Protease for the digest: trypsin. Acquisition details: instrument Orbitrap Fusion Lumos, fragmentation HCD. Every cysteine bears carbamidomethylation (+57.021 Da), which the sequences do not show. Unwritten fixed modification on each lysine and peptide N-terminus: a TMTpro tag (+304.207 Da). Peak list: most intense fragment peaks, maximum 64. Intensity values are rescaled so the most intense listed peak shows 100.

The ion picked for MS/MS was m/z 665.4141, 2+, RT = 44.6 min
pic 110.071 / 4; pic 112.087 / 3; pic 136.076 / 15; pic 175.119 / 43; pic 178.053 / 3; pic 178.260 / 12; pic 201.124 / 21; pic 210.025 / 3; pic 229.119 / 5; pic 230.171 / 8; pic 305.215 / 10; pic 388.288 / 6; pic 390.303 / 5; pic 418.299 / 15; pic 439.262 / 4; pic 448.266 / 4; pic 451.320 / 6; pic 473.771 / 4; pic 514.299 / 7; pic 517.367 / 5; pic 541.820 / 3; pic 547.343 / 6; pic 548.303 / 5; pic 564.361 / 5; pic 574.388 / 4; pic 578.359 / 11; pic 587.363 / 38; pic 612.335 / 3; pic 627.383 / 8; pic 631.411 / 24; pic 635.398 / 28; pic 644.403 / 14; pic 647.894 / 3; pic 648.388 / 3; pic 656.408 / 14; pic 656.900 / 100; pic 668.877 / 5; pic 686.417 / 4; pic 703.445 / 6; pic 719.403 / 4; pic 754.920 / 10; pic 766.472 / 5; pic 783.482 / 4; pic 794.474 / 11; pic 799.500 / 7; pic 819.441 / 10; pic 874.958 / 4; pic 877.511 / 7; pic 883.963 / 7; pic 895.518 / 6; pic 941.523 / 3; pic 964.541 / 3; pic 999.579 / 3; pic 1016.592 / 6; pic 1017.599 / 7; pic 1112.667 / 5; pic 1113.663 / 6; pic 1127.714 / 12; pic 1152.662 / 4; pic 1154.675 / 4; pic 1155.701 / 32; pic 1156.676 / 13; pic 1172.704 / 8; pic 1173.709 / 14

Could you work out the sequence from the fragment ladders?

The precursor at m/z 665.4141, charge 2+, has a neutral mass of 1328.814 Da.

y series, C-terminal end first, starting from the mass of water plus a proton (19.018):
y1 175.119: +156.101 = R
y 514.299: +339.180 = a stretch of undetermined residues
y 627.383: +113.084 = L/I
y 783.482: +156.099 = R
End of the y ladder to MH+: 546.34 = a gap that fits E + L/I, after taking off the terminal +304.21 (order open)

b ladder as read from the N-terminus, with a proton (1.007) as the base:
b1 418.299: +417.292 = L/I with the terminal +304.21
b2 547.343: +129.044 = E
b3 703.445: +156.102 = R
b 1155.701: +452.256 = a stretch of undetermined residues
End of the b ladder to MH+ - H2O: 156.11 = R

Partial sequence: LERL[gap 339.180]R. L = Leu or Ile.

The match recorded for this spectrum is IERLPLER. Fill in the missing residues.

The gap of 339.180 is PLE, calculated 339.179.
Calculated mass 1328.810 Da; observed 1328.814 Da.

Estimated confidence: confident
Annotated peaks:
  112.09 Imm-R-NH3
  175.12 y1
  305.22 whole tag
  390.30 a1
  418.30 b1
  514.30 y4
  547.34 b2
  578.36 b7 2+
  627.38 y5
  656.41 parent-H2O 2+
  656.90 parent-NH3 2+
  686.42 b3-NH3
  703.45 b3
  783.48 y6
  799.50 b4-NH3
  1127.71 a7
  1155.70 b7